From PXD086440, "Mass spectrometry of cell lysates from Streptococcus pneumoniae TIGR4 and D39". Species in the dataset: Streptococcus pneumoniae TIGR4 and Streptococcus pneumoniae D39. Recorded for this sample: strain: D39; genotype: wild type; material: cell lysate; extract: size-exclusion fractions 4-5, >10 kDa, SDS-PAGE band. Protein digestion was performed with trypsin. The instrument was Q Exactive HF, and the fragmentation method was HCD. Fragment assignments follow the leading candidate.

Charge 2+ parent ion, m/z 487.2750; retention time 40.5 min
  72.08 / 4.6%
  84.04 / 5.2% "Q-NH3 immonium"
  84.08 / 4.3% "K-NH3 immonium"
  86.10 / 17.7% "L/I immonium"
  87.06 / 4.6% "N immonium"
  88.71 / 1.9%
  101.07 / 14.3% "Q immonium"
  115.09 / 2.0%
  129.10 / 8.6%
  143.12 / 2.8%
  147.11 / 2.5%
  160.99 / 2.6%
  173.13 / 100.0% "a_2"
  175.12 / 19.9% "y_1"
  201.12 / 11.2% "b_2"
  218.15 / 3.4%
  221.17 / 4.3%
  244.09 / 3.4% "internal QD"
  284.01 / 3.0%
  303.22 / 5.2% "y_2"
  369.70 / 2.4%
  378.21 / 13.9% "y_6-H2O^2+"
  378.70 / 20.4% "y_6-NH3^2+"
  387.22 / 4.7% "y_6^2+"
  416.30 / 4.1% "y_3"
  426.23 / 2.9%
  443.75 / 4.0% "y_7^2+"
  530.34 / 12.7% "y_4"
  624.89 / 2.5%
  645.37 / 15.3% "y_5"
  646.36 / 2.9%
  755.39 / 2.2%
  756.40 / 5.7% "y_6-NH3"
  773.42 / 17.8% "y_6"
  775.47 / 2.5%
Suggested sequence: SLQDNLKR (confidence 99%)
PTMs: none | Elemental formula: C40H72N14O14 | Intensity explained: 85% | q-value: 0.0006 | Protein's organism: Streptococcus pneumoniae | Observed mass: 972.535 Da | Residues the ladder does not order: none